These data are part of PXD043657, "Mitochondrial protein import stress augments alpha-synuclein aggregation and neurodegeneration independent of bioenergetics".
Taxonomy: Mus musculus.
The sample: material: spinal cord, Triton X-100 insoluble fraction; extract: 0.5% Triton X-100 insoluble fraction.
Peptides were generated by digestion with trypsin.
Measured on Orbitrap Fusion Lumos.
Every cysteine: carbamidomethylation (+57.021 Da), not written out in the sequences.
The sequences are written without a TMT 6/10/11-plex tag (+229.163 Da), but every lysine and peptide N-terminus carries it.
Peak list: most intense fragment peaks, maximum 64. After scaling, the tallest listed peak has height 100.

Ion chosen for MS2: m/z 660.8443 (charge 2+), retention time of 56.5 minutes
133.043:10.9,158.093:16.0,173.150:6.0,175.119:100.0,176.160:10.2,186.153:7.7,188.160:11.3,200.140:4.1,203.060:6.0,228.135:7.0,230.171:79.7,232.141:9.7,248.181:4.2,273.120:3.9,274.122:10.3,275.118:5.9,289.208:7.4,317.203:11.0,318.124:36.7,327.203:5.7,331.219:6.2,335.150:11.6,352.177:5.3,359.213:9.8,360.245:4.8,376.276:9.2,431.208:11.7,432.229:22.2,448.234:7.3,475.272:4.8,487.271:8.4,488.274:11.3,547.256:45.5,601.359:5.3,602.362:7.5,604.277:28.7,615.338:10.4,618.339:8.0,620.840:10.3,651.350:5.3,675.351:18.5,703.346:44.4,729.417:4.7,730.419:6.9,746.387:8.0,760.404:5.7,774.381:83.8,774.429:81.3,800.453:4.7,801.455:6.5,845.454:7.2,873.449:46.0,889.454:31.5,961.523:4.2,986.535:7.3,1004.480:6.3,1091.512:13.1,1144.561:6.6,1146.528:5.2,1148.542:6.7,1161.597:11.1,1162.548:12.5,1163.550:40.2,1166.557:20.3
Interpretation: SDDGVAVICR
Estimated confidence: 99%
Elemental formula: C51[13C]4H94N15[15N]O19S; Calculated mass: 1319.6706 Da; Matched intensity: 70%; Bonds covered: 9 of 9; Source protein: Cell adhesion molecule 2 (Cadm2, Q8BLQ9); Location: 195-204; Precursor neutral mass: 1319.674 Da; Residues whose order the peaks leave open: none
Peak assignments: {"C(cam) immonium": 133.04, "y1-NH3": 158.09, "y1": 175.12, "internal GVA": 228.14, "whole tag": 230.17, "internal IC": 274.12, "a1": 289.21, "b1": 317.20, "y2-NH3": 318.12, "internal GVAV": 327.20, "y2": 335.15, "y3-NH3": 431.21, "b2": 432.23, "y3": 448.23, "b3": 547.26, "b4": 604.28, "y5": 618.34, "a5": 675.35, "b5": 703.35, "a6": 746.39, "b6": 774.38, "y7": 774.43, "a7": 845.45, "b7": 873.45, "y8": 889.45, "b8": 986.54, "y9": 1004.48}